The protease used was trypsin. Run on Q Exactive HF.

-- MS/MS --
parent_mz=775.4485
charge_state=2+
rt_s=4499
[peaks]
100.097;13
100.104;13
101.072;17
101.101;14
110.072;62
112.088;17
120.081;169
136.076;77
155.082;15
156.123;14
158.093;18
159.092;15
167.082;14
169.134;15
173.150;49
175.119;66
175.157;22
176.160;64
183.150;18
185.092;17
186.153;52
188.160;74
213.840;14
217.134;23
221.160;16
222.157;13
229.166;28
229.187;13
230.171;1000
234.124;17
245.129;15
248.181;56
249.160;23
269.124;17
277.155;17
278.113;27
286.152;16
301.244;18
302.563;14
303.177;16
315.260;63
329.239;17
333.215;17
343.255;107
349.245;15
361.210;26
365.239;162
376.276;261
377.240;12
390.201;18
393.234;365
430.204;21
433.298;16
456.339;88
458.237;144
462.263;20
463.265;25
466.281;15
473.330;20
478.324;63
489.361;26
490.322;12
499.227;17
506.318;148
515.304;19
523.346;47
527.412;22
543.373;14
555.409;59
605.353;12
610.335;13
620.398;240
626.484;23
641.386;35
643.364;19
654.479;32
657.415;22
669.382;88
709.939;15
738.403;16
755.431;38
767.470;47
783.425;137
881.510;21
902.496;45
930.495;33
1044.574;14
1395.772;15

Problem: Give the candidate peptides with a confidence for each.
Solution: (tmt)-YIYNFPFK(tmt)
Certainty: almost certain

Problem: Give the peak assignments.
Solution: y1 at 376.28; y2 at 523.35; y3 at 620.40; y4 at 767.47; y5 at 881.51; y6 at 1044.57; b1 at 393.23; b2 at 506.32; b3 at 669.38; b4 at 783.43; b5 at 930.50; a1 at 365.24; a2 at 478.32; a3 at 641.39; a4 at 755.43; a5 at 902.50; Imm-F at 120.08; Imm-Y at 136.08; cleaved tag at 230.17

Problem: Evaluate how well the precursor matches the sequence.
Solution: From the calculated m/z, 775.4446, an error of +5.0 ppm follows.

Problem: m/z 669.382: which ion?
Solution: m/z 669.382 corresponds to b3, i.e. the first 3 residues (YIY), charge 1+.

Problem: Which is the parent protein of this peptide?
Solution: Ecto-ADP-ribosyltransferase 3 (Art3, Q8R2G4), residues 129 to 136.